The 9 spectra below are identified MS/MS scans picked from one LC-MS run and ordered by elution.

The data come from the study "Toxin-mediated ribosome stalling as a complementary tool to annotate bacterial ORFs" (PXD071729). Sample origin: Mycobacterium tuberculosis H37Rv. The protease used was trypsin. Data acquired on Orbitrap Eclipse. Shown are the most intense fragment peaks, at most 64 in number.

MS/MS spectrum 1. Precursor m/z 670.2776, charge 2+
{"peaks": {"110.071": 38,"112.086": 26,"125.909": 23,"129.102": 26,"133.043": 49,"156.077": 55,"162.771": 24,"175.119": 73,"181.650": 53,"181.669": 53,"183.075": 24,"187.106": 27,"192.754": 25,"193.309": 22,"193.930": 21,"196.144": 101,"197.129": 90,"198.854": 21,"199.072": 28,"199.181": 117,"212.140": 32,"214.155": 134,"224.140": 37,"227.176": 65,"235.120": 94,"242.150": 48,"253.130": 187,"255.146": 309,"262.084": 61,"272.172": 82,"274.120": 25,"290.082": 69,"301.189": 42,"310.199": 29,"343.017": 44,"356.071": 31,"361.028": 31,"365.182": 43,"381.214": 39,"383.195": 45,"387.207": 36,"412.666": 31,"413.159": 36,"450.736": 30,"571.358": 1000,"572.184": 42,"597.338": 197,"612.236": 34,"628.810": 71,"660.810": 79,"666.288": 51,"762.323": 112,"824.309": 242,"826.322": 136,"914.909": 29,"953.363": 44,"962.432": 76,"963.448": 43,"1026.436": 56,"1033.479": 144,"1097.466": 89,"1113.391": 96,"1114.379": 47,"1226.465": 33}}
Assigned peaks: y_7 824.309, y_2 253.130, a_2 199.181, y_9 1113.391, y_2-H2O 235.120, b_2 227.176, y_1 156.077, imm. C(cam) 133.043, y_8 953.363, imm. H 110.071, b_3 387.207, y_5 612.236, y_10 1226.465
ID: ILC[+57.0215]EPDDDEPH, probability 0.99

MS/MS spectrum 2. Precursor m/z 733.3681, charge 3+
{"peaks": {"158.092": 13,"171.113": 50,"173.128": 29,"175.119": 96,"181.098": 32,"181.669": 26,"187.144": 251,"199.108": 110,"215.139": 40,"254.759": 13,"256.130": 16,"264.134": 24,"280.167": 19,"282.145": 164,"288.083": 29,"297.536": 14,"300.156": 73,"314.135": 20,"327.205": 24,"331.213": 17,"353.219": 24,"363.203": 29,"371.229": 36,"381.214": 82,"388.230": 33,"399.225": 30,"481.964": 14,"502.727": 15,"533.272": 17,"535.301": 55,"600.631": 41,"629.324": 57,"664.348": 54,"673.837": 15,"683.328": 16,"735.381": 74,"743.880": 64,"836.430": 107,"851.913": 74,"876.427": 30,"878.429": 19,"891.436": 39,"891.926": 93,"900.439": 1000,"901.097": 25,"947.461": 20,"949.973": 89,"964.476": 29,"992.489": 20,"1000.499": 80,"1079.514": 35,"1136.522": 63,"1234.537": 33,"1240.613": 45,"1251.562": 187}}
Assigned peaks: y_17++ 900.439, b_3-H2O 282.145, b_2 199.108, y_1 175.119, y_17-NH3++ 891.926, y_18++ 949.973, b_4-H2O 381.214, y_19++ 1000.499, y_16++ 851.913, b_3 300.156, y_14++ 743.880, y_12++ 629.324, a_2 171.113, y_12-NH3 1240.613, y_17-H2O++ 891.436, a_4 371.229, b_2-H2O 181.098, b_4 399.225, y_8 876.427, int PSE 314.135, y_1-NH3 158.092
ID: TPTVPSETQPAGRPLAMSSDR, probability 0.90
Another precursor seems to contribute: TLDGDQTAEFGGVR (2+, m/z 733.35): b_2 215.139, y_4 388.230, y_5 535.301, y_7 735.381, y_8 836.430, y_10 1079.514, y_12 1251.562

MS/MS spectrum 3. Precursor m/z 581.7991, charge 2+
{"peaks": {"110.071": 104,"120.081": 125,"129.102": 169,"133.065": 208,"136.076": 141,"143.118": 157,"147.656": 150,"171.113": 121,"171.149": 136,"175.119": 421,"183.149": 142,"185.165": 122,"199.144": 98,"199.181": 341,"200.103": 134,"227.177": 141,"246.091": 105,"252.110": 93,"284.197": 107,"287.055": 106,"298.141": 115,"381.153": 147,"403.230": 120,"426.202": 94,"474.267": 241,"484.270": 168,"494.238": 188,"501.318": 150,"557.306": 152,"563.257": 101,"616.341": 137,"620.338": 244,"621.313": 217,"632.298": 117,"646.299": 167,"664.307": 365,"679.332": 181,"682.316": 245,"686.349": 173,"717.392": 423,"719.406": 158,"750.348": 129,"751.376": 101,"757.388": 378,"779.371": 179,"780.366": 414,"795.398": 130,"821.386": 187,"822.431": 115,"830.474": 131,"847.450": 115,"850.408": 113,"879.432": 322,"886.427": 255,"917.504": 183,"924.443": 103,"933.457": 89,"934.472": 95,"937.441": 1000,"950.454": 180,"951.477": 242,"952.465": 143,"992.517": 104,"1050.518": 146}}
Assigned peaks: y_7 717.392, y_1 175.119, y_9 917.504, y_5 501.318, y_6 616.341, y_8 830.474, b_2 246.091
ID: MNSITDVGGIR, probability 0.90
Another precursor seems to contribute: ILSAFEQAER (2+, m/z 582.31): b_2 227.177, y_5 632.298, y_6 779.371, y_7 850.408, y_8 937.441, y_9 1050.518

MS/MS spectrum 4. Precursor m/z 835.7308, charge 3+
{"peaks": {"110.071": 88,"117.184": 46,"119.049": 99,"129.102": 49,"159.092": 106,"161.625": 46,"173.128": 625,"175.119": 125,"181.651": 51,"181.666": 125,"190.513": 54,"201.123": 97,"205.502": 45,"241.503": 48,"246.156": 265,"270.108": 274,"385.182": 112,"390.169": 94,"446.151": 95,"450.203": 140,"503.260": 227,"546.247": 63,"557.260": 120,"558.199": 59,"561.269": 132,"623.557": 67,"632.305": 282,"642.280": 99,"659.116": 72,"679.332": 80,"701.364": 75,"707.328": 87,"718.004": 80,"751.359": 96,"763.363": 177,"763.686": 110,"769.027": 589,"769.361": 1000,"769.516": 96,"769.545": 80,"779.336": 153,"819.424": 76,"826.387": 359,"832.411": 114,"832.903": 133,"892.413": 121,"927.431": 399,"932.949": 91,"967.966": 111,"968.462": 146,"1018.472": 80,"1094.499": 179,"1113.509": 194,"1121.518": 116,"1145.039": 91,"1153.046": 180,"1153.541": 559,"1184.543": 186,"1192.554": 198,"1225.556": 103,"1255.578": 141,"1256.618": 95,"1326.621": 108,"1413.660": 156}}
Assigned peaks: y_7 769.361, a_2 173.128, y_23+++ 769.027, y_9 927.431, y_8 826.387, y_6 632.305, int PGD 270.108, y_2 246.156, y_5 503.260, y_10 1113.509, y_11 1184.543, y_23++ 1153.046, y_14 1413.660, y_19++ isotope 968.462, y_12 1255.578, y_1 175.119, y_10++ 557.260, b_23-H2O++ 1121.518, y_16++ 832.411, y_7++ 385.182, y_19++ 967.966, y_13 1326.621, imm. W 159.092, b_2 201.123, y_7-H2O 751.359, imm. H 110.071, y_14++ 707.328, y_20++ 1018.472
ID: TVPGDTAAEHLSAAAWTGHEGAEAR, probability 0.99

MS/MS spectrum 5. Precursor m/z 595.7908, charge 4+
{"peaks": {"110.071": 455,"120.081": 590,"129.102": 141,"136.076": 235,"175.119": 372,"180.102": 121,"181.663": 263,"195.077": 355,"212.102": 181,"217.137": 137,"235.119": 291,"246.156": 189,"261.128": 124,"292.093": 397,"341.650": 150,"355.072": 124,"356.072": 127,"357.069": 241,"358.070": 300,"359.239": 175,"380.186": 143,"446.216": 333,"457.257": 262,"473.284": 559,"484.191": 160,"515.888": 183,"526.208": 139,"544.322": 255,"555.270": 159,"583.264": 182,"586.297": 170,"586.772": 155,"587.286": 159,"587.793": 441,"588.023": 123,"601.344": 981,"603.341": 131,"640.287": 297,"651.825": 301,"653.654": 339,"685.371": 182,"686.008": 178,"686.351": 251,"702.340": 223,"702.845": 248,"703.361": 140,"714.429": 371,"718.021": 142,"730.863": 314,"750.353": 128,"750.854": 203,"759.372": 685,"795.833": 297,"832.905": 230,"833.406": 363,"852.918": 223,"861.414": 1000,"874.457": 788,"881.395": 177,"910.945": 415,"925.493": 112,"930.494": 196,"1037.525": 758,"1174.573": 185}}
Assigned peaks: y_17++ 861.414, y_6 601.344, y_8 874.457, y_9 1037.525, y_15++ 759.372, imm. F 120.081, y_4 473.284, imm. H 110.071, y_10++ 587.793, y_18++ 910.945, y_1 175.119, y_7 714.429, y_16++ isotope 833.406, b_2-NH3 195.077, int PNPH 446.216, y_14++ 730.863, y_12++ 651.825, int PH 235.119, y_5 544.322, y_13++ isotope 702.845, imm. Y 136.076, y_16++ 832.905, y_13++ 702.340, y_15-NH3++ 750.854, y_2 246.156, y_10 1174.573, b_2 212.102, b_17-H2O++ 881.395, y_3 359.239, y_15-H2O++ 750.353
ID: NPNPHVGFGGTGAHYC[+57.0215]IGANLAR, probability 0.99

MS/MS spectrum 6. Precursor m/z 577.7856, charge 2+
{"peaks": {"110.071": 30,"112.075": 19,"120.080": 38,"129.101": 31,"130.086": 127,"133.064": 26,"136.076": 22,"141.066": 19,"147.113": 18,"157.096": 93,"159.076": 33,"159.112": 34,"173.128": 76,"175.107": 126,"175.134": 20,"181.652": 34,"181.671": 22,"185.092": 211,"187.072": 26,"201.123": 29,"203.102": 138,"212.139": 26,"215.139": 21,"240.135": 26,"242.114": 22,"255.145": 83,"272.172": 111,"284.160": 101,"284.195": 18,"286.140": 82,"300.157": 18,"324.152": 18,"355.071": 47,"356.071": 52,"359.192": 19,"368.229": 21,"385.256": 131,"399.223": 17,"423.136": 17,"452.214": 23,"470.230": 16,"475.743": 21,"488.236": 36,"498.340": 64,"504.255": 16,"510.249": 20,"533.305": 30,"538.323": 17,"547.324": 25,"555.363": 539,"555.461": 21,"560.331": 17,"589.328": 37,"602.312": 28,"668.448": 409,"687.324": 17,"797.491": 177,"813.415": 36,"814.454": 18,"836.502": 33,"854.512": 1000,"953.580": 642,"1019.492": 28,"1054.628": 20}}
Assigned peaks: y_1-NH3 130.086, imm. F 120.080, y_7 813.415, y_1-H2O 129.101, y_5-H2O 533.305, imm. H 110.071, y_8++ 475.743, y_1 147.113, y_9++ 504.255
ID: FGHFDFSGIK, probability 0.90
Another precursor seems to contribute: TTVGEIGILPR (2+, m/z 578.34): b_2 203.102, y_2 272.172, b_4 359.192, y_3 385.256, b_5 488.236, y_4 498.340, y_5 555.363, y_6 668.448, y_7 797.491, y_8 854.512, y_9 953.580, y_10 1054.628

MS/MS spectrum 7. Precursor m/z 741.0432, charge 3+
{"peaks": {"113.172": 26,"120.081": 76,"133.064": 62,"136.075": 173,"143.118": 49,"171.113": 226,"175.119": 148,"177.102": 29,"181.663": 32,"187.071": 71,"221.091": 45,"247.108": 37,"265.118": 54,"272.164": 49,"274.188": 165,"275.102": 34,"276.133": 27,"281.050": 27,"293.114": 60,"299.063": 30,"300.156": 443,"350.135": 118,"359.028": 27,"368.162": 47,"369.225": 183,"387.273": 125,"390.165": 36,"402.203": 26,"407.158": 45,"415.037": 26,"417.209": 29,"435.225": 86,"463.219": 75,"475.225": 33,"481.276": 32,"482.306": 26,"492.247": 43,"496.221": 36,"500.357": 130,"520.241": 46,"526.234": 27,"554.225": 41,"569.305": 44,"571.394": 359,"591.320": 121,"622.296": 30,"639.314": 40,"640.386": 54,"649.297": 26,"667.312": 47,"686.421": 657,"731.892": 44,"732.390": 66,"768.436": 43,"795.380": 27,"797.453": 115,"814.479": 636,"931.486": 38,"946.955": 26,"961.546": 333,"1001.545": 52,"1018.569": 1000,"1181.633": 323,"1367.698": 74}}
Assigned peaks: y_3 369.225, imm. Y 136.075, y_1 175.119, y_6 640.386, y_7 768.436, y_8 931.486, y_4 482.306
ID: EAPYELNITSATYQSAIPPR, probability 0.90

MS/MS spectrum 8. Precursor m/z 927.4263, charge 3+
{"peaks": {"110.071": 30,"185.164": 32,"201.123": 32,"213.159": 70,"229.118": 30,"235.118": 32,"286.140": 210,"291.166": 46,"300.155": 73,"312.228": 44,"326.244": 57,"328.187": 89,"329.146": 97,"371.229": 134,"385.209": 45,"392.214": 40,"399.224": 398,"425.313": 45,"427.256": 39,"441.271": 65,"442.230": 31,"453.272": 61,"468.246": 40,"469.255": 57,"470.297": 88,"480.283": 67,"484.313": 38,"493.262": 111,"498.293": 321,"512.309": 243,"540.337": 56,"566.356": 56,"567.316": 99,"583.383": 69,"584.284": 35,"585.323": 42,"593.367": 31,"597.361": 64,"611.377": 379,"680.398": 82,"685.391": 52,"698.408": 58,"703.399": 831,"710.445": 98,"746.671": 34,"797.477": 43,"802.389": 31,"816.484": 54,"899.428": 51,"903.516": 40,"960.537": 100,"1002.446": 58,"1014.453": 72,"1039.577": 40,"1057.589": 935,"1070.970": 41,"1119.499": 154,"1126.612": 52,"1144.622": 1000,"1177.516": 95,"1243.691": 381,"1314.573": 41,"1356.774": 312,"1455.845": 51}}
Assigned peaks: y_18++ 1119.499, b_3 329.146, y_9 1177.516, y_8 1014.453, y_16++ 1002.446, y_3 469.255, y_7 899.428, y_17++ 1070.970, y_10 1314.573, y_4 584.284, b_4 442.230, imm. H 110.071
ID: VNDLTPHFEDVQAHYDLSDDFFR, probability 0.90

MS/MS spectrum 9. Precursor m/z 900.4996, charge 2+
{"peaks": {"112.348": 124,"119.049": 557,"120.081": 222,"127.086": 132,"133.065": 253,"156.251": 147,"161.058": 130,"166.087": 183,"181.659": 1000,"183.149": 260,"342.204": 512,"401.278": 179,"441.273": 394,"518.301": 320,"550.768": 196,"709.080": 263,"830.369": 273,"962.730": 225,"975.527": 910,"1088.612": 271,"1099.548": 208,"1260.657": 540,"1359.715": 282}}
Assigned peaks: y_9 975.527, y_12 1260.657, b_3 342.204, b_4 441.273, y_13 1359.715, y_10 1088.612, imm. F 120.081
ID: DLLVVGDIPGFADSLLR, probability 0.90